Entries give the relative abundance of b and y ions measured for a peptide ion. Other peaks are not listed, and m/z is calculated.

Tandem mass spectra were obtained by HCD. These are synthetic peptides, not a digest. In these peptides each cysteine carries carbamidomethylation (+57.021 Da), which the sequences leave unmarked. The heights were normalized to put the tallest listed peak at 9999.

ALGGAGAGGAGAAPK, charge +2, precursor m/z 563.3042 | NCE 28
mz: 147.113, i: 338, assignment: y1+
mz: 185.128, i: 4401, assignment: b2+
mz: 242.150, i: 1394, assignment: b3+
mz: 244.166, i: 3300, assignment: y2+
mz: 299.171, i: 1791, assignment: b4+
mz: 315.203, i: 1202, assignment: y3+
mz: 350.193, i: 76, assignment: y9++
mz: 370.208, i: 2245, assignment: b5+
mz: 378.704, i: 406, assignment: y10++
mz: 386.240, i: 198, assignment: y4+
mz: 414.222, i: 602, assignment: y11++
mz: 427.230, i: 986, assignment: b6+
mz: 442.733, i: 485, assignment: y12++
mz: 443.261, i: 840, assignment: y5+
mz: 471.244, i: 3369, assignment: y13++
mz: 498.267, i: 1237, assignment: b7+
mz: 514.298, i: 560, assignment: y6+
mz: 527.786, i: 1440, assignment: y14++
mz: 555.289, i: 291, assignment: b8+
mz: 571.320, i: 1775, assignment: y7+
mz: 612.310, i: 138, assignment: b9+
mz: 628.341, i: 8871, assignment: y8+
mz: 683.347, i: 197, assignment: b10+
mz: 699.378, i: 2685, assignment: y9+
mz: 740.369, i: 115, assignment: b11+
mz: 756.400, i: 9999, assignment: y10+
mz: 811.406, i: 353, assignment: b12+
mz: 827.437, i: 2195, assignment: y11+
mz: 882.443, i: 579, assignment: b13+
mz: 884.458, i: 1736, assignment: y12+
mz: 941.480, i: 9218, assignment: y13+

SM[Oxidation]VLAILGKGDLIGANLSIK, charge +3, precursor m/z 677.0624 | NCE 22
mz: 147.113, i: 526, assignment: y1+
mz: 235.075, i: 5756, assignment: b2+
mz: 260.197, i: 323, assignment: y2+
mz: 334.143, i: 5468, assignment: b3+
mz: 347.229, i: 358, assignment: y3+
mz: 408.253, i: 1637, assignment: y8++
mz: 447.227, i: 2303, assignment: b4+
mz: 464.795, i: 115, assignment: y9++
mz: 518.264, i: 2020, assignment: b5+
mz: 551.302, i: 1689, assignment: b11++
mz: 574.356, i: 399, assignment: y5+
mz: 607.844, i: 2807, assignment: b12++
mz: 614.867, i: 399, assignment: y12++
mz: 631.348, i: 2291, assignment: b6+
mz: 643.377, i: 4228, assignment: y13++
mz: 645.393, i: 1056, assignment: y6+
mz: 664.386, i: 2883, assignment: b13++
mz: 692.897, i: 392, assignment: b14++
mz: 699.919, i: 3501, assignment: y14++
mz: 702.414, i: 9999, assignment: y7+
mz: 744.432, i: 1410, assignment: b7+
mz: 756.461, i: 4384, assignment: y15++
mz: 791.980, i: 7665, assignment: y16++
mz: 815.499, i: 2243, assignment: y8+
mz: 841.979, i: 327, assignment: b17++
mz: 848.522, i: 7363, assignment: y17++
mz: 898.056, i: 6972, assignment: y18++
mz: 928.583, i: 410, assignment: y9+
mz: 1100.631, i: 330, assignment: y11+
mz: 1101.597, i: 943, assignment: b11+
mz: 1214.681, i: 1609, assignment: b12+

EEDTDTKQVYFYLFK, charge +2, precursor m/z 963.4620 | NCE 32
mz: 147.113, i: 4145, assignment: y1+
mz: 259.092, i: 1078, assignment: b2+
mz: 294.181, i: 9999, assignment: y2+
mz: 374.119, i: 726, assignment: b3+
mz: 407.265, i: 4377, assignment: y3+
mz: 474.201, i: 1219, assignment: b8++
mz: 475.167, i: 550, assignment: b4+
mz: 523.735, i: 522, assignment: b9++
mz: 570.329, i: 3491, assignment: y4+
mz: 590.194, i: 666, assignment: b5+
mz: 605.267, i: 854, assignment: b10++
mz: 618.345, i: 802, assignment: y9++
mz: 668.869, i: 1014, assignment: y10++
mz: 678.801, i: 1030, assignment: b11++
mz: 691.242, i: 973, assignment: b6+
mz: 717.397, i: 2710, assignment: y5+
mz: 726.382, i: 202, assignment: y11++
mz: 760.333, i: 440, assignment: b12++
mz: 776.906, i: 1858, assignment: y12++
mz: 819.337, i: 568, assignment: b7+
mz: 834.419, i: 1937, assignment: y13++
mz: 880.460, i: 4401, assignment: y6+
mz: 898.941, i: 857, assignment: y14++
mz: 947.395, i: 1708, assignment: b8+
mz: 979.529, i: 3166, assignment: y7+
mz: 1046.464, i: 2243, assignment: b9+
mz: 1107.587, i: 4047, assignment: y8+
mz: 1209.527, i: 1644, assignment: b10+
mz: 1235.682, i: 1985, assignment: y9+
mz: 1336.730, i: 1710, assignment: y10+
mz: 1356.595, i: 1691, assignment: b11+
mz: 1451.757, i: 806, assignment: y11+
mz: 1519.659, i: 799, assignment: b12+
mz: 1632.743, i: 162, assignment: b13+

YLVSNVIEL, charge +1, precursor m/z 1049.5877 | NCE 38
mz: 277.155, i: 9999, assignment: b2+
mz: 376.223, i: 2544, assignment: b3+
mz: 463.255, i: 825, assignment: b4+
mz: 577.298, i: 812, assignment: b5+
mz: 676.366, i: 949, assignment: b6+

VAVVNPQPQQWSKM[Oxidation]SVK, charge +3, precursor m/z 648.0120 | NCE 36
mz: 147.113, i: 1157, assignment: y1+
mz: 171.113, i: 9999, assignment: b2+
mz: 246.181, i: 397, assignment: y2+
mz: 270.181, i: 5151, assignment: b3+
mz: 333.213, i: 599, assignment: y3+
mz: 369.250, i: 350, assignment: b4+
mz: 480.249, i: 698, assignment: y4+
mz: 483.293, i: 355, assignment: b5+
mz: 569.290, i: 181, assignment: y9++
mz: 608.344, i: 525, assignment: y5+
mz: 617.816, i: 5361, assignment: y10++
mz: 681.845, i: 438, assignment: y11++
mz: 695.376, i: 1122, assignment: y6+
mz: 730.372, i: 2873, assignment: y12++
mz: 787.393, i: 643, assignment: y13++
mz: 836.927, i: 147, assignment: y14++
mz: 881.455, i: 1183, assignment: y7+
mz: 1009.514, i: 726, assignment: y8+
mz: 1137.572, i: 197, assignment: y9+
mz: 1234.625, i: 4733, assignment: y10+
mz: 1459.736, i: 252, assignment: y12+

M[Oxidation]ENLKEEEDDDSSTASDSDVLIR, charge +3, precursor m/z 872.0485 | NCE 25
mz: 175.119, i: 1210, assignment: y1+
mz: 277.085, i: 1016, assignment: b2+
mz: 288.203, i: 878, assignment: y2+
mz: 391.128, i: 753, assignment: b3+
mz: 401.287, i: 1128, assignment: y3+
mz: 500.355, i: 951, assignment: y4+
mz: 504.212, i: 933, assignment: b4+
mz: 510.221, i: 222, assignment: b8++
mz: 538.783, i: 365, assignment: y10++
mz: 567.735, i: 500, assignment: b9++
mz: 582.299, i: 170, assignment: y11++
mz: 615.382, i: 696, assignment: y5+
mz: 625.248, i: 885, assignment: b10++
mz: 632.307, i: 238, assignment: b5+
mz: 682.762, i: 2881, assignment: b11++
mz: 702.414, i: 2361, assignment: y6+
mz: 726.278, i: 2627, assignment: b12++
mz: 769.794, i: 343, assignment: b13++
mz: 817.441, i: 3032, assignment: y7+
mz: 820.317, i: 336, assignment: b14++
mz: 855.836, i: 284, assignment: b15++
mz: 890.392, i: 581, assignment: b7+
mz: 899.352, i: 248, assignment: b16++
mz: 904.473, i: 9999, assignment: y8+
mz: 975.511, i: 5595, assignment: y9+
mz: 1019.435, i: 744, assignment: b8+
mz: 1076.558, i: 2756, assignment: y10+
mz: 1134.462, i: 508, assignment: b9+
mz: 1163.590, i: 1433, assignment: y11+
mz: 1249.489, i: 453, assignment: b10+
mz: 1364.516, i: 682, assignment: b11+
mz: 1451.548, i: 435, assignment: b12+

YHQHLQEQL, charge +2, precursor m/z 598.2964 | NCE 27
mz: 132.102, i: 405, assignment: y1+
mz: 260.160, i: 1319, assignment: y2+
mz: 283.627, i: 37, assignment: b4++
mz: 301.130, i: 3003, assignment: b2+
mz: 340.169, i: 143, assignment: b5++
mz: 389.203, i: 578, assignment: y3+
mz: 404.198, i: 2254, assignment: b6++
mz: 429.188, i: 927, assignment: b3+
mz: 468.720, i: 4497, assignment: b7++
mz: 516.765, i: 1038, assignment: y8++
mz: 517.262, i: 920, assignment: y4+
mz: 532.749, i: 9999, assignment: b8++
mz: 566.247, i: 1476, assignment: b4+
mz: 630.346, i: 240, assignment: y5+
mz: 679.331, i: 2663, assignment: b5+
mz: 767.405, i: 323, assignment: y6+
mz: 807.390, i: 3242, assignment: b6+
mz: 895.463, i: 729, assignment: y7+
mz: 936.432, i: 3520, assignment: b7+
mz: 1032.522, i: 128, assignment: y8+
mz: 1064.491, i: 586, assignment: b8+

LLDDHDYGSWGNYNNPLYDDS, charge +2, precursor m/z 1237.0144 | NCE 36
mz: 221.077, i: 1532, assignment: y2+
mz: 227.175, i: 596, assignment: b2+
mz: 336.104, i: 654, assignment: y3+
mz: 499.167, i: 684, assignment: y4+
mz: 594.288, i: 1444, assignment: b5+
mz: 709.304, i: 9999, assignment: y6+
mz: 709.315, i: 9999, assignment: b6+
mz: 872.378, i: 2644, assignment: b7+
mz: 929.400, i: 1811, assignment: b8+
mz: 1016.432, i: 1590, assignment: b9+
mz: 1184.493, i: 1027, assignment: b20++
mz: 1202.511, i: 1195, assignment: b10+
mz: 1259.533, i: 923, assignment: b11+
mz: 1373.576, i: 1521, assignment: b12+

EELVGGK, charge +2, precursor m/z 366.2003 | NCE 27
mz: 147.113, i: 1778, assignment: y1+
mz: 204.134, i: 994, assignment: y2+
mz: 237.158, i: 362, assignment: y5++
mz: 259.092, i: 715, assignment: b2+
mz: 261.156, i: 9999, assignment: y3+
mz: 360.224, i: 4062, assignment: y4+
mz: 473.308, i: 3191, assignment: y5+
mz: 602.351, i: 319, assignment: y6+